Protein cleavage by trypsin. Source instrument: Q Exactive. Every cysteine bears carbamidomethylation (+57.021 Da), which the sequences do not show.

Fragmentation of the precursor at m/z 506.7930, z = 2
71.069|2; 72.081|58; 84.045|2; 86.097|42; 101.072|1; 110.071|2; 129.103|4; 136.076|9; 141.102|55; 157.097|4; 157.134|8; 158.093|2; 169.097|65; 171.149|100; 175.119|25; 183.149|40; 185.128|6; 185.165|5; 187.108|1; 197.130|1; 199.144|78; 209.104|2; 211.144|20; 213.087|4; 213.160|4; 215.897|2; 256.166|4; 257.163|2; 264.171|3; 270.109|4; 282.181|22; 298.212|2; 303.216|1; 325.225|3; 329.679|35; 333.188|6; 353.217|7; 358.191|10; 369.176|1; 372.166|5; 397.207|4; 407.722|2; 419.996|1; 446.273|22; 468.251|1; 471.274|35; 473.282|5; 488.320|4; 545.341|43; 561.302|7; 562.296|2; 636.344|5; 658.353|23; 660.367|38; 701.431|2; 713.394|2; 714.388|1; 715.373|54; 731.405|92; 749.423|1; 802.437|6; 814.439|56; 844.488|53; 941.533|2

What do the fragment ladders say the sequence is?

The precursor at m/z 506.7930 with charge 2+ has a neutral mass of 1011.571 Da.

From the C-terminus, the y series, with water plus one proton (19.018) as its origin:
y1 175.119: +156.101 = R
y? 488.320: +313.201 = unidentified residues
y? 545.341: +57.021 = G
y? 660.367: +115.026 = D
y? 731.405: +71.038 = A
y? 844.488: +113.083 = L/I
y? 941.533: +97.045 = P
Mass difference, last y ion to MH+: 71.05 = A

The b ladder begins at 1.007 (a proton) and is read from the N-terminus:
b2 169.097: +168.090 = a mass that would fit A + P
b3 282.181: +113.084 = L/I
b4 353.217: +71.036 = A

The steps fix APLADG{313.201}R, where a mass stands for residues that they leave open. Mass does not tell L from I, so L stands for either.

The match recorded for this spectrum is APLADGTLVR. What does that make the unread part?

TLV weighs 313.200, for the gap of 313.201.
Whole peptide: calculated 1011.571 Da, measured 1011.571.

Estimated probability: 99%
Explained peaks:
* 731.405 = y7
* 169.097 = b2
* 72.081 = immonium V
* 141.102 = a2
* 844.488 = y8
* 545.341 = y5
* 86.097 = immonium L/I
* 183.149 = internal PL-CO
* 660.367 = y6
* 471.274 = y9 2+
* 175.119 = y1
* 282.181 = b3
* 211.144 = internal PL
* 157.134 = internal LA-CO
* 353.217 = b4
* 185.128 = internal LA
* 185.165 = internal LV-CO
* 397.207 = internal PLAD
* 488.320 = y4
* 213.160 = internal LV
* 325.225 = a4
* 264.171 = b3-H2O
* 158.093 = y1-NH3
* 713.394 = y7-H2O
* 257.163 = y2-NH3
* 941.533 = y9